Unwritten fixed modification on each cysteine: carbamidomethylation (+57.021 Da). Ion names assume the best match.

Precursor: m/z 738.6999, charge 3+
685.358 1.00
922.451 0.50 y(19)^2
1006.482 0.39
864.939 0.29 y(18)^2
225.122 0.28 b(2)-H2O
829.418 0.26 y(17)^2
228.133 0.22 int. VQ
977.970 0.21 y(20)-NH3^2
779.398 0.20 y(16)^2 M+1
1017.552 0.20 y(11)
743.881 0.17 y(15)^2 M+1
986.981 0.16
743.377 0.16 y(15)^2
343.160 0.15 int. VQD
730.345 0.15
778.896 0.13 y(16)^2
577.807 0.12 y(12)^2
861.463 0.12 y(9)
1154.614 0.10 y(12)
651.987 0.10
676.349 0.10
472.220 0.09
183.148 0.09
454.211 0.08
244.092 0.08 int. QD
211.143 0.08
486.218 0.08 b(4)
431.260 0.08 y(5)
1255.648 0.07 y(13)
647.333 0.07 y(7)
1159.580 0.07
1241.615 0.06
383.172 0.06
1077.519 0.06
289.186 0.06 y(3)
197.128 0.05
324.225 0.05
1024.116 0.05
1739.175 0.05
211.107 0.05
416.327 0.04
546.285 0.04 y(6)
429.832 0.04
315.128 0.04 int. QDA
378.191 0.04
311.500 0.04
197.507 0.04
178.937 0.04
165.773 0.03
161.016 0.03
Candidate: [+42.0106]-TVQDATATETHGVTLTDAAAAK - 99%
Modifications: acetylation on the N-terminus | Theoretical neutral mass: 2213.0812 Da | Error: -1.5 ppm | Bonds covered: 13 of 21 | Protein: HesB/YadR/YfhF family protein (MSMEG_4272, A0R061) | Neutral mass: 2213.078 Da

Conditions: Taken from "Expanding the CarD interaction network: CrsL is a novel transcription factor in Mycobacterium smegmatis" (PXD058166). The sample material stems from Mycolicibacterium smegmatis. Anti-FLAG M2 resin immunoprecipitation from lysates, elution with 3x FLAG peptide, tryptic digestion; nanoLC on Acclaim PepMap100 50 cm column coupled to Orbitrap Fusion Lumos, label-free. Recorded for this sample: material: cells; genotype: ApeB-FLAG; treatment: anhydrotetracycline induction; dose: 10 ng/mL anhydrotetracycline; time: stationary phase (24 h); medium: Middlebrook 7H9 with 0.2% glycerol and 0.05% Tween 80; extract: anti-FLAG immunoprecipitation eluate. For digestion, trypsin was used. Precursors were fragmented using HCD; instrument: Orbitrap Fusion Lumos.